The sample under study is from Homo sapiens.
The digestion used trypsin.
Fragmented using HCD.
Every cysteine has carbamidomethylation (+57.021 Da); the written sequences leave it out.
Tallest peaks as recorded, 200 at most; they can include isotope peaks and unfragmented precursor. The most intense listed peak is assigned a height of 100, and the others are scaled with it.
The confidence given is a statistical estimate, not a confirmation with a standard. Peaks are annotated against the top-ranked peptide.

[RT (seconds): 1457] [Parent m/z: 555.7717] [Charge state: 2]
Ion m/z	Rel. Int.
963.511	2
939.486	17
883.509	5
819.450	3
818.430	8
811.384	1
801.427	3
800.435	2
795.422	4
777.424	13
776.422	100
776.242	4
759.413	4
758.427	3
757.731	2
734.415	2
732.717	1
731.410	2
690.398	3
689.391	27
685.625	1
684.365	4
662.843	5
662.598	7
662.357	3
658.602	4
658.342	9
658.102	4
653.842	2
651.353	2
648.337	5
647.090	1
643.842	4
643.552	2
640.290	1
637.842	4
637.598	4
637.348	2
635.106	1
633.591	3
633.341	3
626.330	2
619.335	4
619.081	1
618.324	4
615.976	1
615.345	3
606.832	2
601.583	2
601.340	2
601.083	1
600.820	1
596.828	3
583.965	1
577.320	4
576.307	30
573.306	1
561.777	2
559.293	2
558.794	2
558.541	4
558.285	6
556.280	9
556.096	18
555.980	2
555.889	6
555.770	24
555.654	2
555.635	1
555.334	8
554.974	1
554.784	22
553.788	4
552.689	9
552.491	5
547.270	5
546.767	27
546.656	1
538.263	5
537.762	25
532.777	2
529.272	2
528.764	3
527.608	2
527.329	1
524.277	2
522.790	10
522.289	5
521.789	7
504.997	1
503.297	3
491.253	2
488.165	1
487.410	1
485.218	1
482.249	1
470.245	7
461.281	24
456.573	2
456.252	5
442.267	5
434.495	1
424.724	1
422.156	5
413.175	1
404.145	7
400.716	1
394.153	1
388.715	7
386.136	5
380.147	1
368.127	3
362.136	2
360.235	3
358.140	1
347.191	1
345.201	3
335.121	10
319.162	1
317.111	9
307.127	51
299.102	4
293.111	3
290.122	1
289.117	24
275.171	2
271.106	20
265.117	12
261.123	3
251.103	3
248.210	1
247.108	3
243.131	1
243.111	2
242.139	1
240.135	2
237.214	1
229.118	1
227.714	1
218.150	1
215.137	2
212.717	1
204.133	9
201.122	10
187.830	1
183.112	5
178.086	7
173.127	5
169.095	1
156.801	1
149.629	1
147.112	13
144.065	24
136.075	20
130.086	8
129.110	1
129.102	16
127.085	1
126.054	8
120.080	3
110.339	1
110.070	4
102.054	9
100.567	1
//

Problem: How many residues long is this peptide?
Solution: Length: 9 residues.

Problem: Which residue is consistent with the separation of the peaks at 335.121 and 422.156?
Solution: The peaks are 87.035 apart, matching serine (S) with residue mass 87.032.

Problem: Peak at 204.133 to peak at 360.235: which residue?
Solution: The spacing of 156.102 matches arginine (R), whose residue mass is 156.101.

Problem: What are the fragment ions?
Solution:
| m/z | ion |
|---|---|
| 147.112 | y1 |
| 204.133 | y2 |
| 360.235 | y3 |
| 461.281 | y4 |
| 576.307 | y5 |
| 689.391 | y6 |
| 345.201 | y6^2 |
| 776.422 | y7 |
| 388.715 | y7^2 |
| 939.486 | y8 |
| 470.245 | y8^2 |
| 335.121 | b2 |
| 422.156 | b3 |
| 129.102 | y1-18 |
| 130.086 | y1-17 |
| 317.111 | b2-18 |
| 404.145 | b3-18 |
| 144.065 | a1 |
| 307.127 | a2 |
| 546.767 | parent-18^2 |
| 555.770 | parent^2 |
| 173.127 | SL-28 internal |
| 183.112 | SL-18 internal |
| 201.122 | SL internal |
| 229.118 | LD internal |
| 251.103 | YS internal |
| 102.054 | imm E |
| 136.075 | imm Y |
| 547.270 | parent-18^2+i |
| 690.398 | y6+i |
| 777.424 | y7+i |

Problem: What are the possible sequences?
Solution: (ac)-EYSLDTRGK
Chance of being right: 0.99

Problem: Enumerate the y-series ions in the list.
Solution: y1, y2, y3, y4, y5, y6, y7 and y8.

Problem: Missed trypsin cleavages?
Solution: The missed-cleavage count is 1, with no cut after R7.